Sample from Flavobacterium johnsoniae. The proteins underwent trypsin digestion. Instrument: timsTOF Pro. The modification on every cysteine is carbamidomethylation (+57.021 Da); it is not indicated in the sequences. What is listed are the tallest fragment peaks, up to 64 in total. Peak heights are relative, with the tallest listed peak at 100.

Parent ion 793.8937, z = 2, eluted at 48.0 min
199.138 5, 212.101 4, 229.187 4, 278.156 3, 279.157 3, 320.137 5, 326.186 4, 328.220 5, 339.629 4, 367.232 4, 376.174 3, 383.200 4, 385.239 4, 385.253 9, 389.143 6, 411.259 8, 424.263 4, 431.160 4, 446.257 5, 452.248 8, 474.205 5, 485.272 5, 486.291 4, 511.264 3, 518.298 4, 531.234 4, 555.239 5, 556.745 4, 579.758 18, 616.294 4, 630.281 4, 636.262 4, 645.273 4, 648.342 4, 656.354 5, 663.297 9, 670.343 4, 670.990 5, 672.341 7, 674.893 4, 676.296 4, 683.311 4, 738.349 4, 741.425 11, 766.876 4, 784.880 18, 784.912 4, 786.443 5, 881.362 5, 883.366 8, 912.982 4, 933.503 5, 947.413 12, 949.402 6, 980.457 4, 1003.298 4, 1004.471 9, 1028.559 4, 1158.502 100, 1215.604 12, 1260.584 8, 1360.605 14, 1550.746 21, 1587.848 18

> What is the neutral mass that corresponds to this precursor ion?
(m/z − 1.00728) × 2 = 1585.773 Da.

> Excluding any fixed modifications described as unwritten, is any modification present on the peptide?
Modifications to report: none.

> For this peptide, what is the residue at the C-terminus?
Lysine (K)

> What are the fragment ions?
278.156: y2 +MK, 636.262: y5 +NED, 947.413: y8 +PDV, 474.205: y8²⁺, 531.234: y9²⁺ +N, 1158.502: y10 +P, 579.758: y10²⁺, 630.281: y11²⁺ +T, 1360.605: y12 +T, 328.220: b3 +LLT, 411.259: b4-H2O, 933.503: b9-H2O, 784.880: parent-H2O²⁺, 212.101: int. PN, 555.239: int. PDVNE

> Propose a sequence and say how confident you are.
LLTTPNPDVNEDMK
Match confidence: 0.99

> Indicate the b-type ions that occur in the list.
b3.

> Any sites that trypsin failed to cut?
Zero.